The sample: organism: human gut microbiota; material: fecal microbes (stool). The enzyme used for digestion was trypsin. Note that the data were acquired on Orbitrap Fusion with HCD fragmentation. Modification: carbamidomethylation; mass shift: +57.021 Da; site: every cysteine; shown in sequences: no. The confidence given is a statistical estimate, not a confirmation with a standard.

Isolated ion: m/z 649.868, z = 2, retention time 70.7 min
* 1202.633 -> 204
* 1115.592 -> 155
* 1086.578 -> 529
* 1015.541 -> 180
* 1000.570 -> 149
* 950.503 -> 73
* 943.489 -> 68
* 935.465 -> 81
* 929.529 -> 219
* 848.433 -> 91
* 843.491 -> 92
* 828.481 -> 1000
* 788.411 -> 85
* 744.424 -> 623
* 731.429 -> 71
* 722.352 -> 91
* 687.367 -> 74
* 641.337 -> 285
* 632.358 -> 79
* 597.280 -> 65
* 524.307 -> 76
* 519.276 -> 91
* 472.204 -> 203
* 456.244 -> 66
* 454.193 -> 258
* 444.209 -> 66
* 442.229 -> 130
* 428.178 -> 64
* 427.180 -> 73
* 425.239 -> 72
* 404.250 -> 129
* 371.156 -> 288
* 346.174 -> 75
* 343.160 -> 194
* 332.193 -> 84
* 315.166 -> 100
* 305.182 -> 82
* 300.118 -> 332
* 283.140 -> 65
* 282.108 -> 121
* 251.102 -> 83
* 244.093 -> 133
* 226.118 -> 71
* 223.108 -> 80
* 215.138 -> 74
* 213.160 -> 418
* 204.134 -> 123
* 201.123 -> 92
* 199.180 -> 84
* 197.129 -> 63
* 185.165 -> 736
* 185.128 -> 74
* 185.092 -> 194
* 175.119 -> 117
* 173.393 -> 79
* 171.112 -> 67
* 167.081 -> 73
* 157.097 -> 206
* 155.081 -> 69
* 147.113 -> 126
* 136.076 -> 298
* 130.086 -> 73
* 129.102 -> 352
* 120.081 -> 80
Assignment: IVAGDVPTTLQGK
Posterior probability: 99%
Theoretical neutral mass: 1297.7242 Da; Share of listed intensity explained: 36%; Bonds covered: 7 of 12; Measured neutral mass: 1297.721 Da; Order not fixed by the main ion series: I1-V2, G4-D5, P7-L10
Assignments:
y1-H2O	129.102
y1-NH3	130.086
y1	147.113
a2	185.165
y2	204.134
b2	213.160
internal-AGD	244.093
y3-NH3	315.166
y3	332.193
internal-VAGD	343.160
b5	456.244
y7	744.424
y8	843.491
y10	1015.541
y11	1086.578